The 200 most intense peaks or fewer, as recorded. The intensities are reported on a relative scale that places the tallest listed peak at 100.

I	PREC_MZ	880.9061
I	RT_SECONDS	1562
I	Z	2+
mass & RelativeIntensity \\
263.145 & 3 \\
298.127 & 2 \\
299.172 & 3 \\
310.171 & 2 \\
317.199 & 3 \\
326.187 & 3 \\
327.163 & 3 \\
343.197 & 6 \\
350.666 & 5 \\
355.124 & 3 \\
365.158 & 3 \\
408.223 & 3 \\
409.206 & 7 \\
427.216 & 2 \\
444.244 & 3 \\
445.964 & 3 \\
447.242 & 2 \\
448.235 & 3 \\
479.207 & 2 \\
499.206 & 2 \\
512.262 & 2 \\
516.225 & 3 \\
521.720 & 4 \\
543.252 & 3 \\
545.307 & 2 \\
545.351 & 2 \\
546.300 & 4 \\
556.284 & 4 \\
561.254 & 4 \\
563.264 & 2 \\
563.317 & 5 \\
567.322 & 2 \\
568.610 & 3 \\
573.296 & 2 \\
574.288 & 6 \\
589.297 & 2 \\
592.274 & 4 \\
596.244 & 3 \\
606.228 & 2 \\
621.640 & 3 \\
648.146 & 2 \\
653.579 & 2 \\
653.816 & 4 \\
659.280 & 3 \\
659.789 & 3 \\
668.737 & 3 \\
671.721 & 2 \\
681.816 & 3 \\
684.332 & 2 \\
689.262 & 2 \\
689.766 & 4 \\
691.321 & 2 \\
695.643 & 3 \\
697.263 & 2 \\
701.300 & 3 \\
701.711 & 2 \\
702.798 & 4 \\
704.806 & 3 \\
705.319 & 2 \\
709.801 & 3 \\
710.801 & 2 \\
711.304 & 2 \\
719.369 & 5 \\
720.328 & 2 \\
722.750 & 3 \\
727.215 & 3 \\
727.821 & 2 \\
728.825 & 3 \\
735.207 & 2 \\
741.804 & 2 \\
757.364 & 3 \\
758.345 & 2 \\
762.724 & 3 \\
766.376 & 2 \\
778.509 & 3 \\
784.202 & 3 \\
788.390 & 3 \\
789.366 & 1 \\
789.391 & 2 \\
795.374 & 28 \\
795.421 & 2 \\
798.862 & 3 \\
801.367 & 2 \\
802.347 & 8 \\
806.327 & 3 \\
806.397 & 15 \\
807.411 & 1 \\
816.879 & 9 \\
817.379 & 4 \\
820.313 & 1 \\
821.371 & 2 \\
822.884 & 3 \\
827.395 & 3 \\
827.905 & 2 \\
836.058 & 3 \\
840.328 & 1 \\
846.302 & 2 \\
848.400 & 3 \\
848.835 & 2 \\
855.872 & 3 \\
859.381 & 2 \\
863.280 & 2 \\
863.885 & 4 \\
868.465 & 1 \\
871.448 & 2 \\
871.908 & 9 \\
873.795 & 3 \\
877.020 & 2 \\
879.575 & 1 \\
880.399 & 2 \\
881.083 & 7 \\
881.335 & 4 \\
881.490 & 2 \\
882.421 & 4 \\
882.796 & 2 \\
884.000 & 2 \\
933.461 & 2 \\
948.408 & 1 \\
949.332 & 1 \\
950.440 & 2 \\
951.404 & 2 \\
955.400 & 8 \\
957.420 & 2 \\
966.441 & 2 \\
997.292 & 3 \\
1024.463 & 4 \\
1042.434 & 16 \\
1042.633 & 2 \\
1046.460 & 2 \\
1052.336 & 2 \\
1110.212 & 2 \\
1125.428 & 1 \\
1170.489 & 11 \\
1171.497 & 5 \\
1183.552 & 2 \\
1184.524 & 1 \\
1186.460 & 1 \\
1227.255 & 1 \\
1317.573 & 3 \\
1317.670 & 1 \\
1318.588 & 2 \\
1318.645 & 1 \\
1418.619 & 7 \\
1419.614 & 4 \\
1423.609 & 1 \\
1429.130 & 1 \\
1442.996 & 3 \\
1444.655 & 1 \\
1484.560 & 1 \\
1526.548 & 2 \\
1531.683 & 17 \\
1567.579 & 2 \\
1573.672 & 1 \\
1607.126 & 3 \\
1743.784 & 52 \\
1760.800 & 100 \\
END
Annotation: y3 (317.199) | b3 (343.197) | b4-NH3 (427.216) | b4 (444.244) | y9 2+ (521.720) | y5-H2O (543.252) | y5 (561.254) | b5-H2O (573.296) | b5-NH3 (574.288) | b10-NH3 2+ (592.274) | y11 2+ (659.280) | y12-NH3 2+ (701.300) | y12 2+ (709.801) | b6 (719.369) | b7-H2O (788.390) | b7-NH3 (789.366) | b7-H2O M+1 (789.391) | y7 (795.374) | b7 (806.397) | y14 2+ (816.879) | y14 2+ M+1 (817.379) | prec-H2O 2+ (871.908) | b8-H2O (948.408) | y8 (955.400) | b8 (966.441) | y9 (1042.434) | b9-NH3 (1046.460) | y10 (1170.489) | y10 M+1 (1171.497) | y11 (1317.573) | y12 (1418.619) | y12 M+1 (1419.614) | y13 (1531.683) | prec (1760.800)
ID: QTITFQSC[+57.0215]PHDEAAR, near certain, 99%
PTMs: carbamidomethylation on C8
Elemental formula: C73H113N23O26S
Calculated mass: 1759.7948 Da
Mass error: +1.6 ppm
Explained intensity: 46%
Backbone bonds with an ion: 10 of 14
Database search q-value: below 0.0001
Precursor neutral mass: 1759.798 Da
Stretches of unproven order: P9-H10, D11-E12, A13-R15

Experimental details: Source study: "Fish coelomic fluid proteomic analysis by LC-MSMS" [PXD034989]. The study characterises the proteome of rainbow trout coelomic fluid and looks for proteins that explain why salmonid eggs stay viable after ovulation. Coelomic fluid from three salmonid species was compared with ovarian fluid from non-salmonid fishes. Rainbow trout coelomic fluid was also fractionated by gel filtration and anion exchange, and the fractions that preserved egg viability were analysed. Digestion: trypsin. MS used: timsTOF Pro.